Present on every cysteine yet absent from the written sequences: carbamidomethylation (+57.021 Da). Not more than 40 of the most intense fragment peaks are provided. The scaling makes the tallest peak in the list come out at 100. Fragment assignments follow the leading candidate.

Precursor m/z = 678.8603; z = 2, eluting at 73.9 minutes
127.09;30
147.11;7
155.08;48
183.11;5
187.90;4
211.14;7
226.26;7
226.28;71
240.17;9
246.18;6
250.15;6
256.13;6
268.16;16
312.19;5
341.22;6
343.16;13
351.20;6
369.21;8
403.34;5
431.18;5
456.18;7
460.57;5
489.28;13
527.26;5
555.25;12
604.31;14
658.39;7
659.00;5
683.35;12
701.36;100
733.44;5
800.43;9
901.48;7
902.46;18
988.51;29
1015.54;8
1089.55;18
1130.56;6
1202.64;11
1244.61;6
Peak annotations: 147.11 y(1) +K; 246.18 y(2) +V; 489.28 y(4) +GW; 604.31 y(5) +N(deam); 701.36 y(6) +P; 800.43 y(7) +V; 901.48 y(8) +T; 988.51 y(9) +S; 1089.55 y(10) +T; 1202.64 y(11) +L; 155.08 b(2) +GP; 268.16 b(3) +L; 369.21 b(4) +T; 250.15 b(3)-H2O; 351.20 b(4)-H2O; 127.09 a(2); 240.17 a(3); 341.22 a(4); 211.14 PL internal; 312.19 PLT internal; 456.18 PN(deam)GW internal; 555.25 PN(deam)GWV internal
Assignment: GPLTSTVPN(deam)GWVK
Estimated probability: 0.99
Mods: deamidation on N9
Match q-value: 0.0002
Species: Chlamydomonas reinhardtii

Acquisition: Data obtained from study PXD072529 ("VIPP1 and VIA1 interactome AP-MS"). The study's record names Synechocystis sp. PCC 6803 and Chlamydomonas reinhardtii. Sample conditions: extract: co-immunoprecipitation eluate, in-gel trypsin digest. Enzyme: trypsin. Ion dissociation was performed by HCD.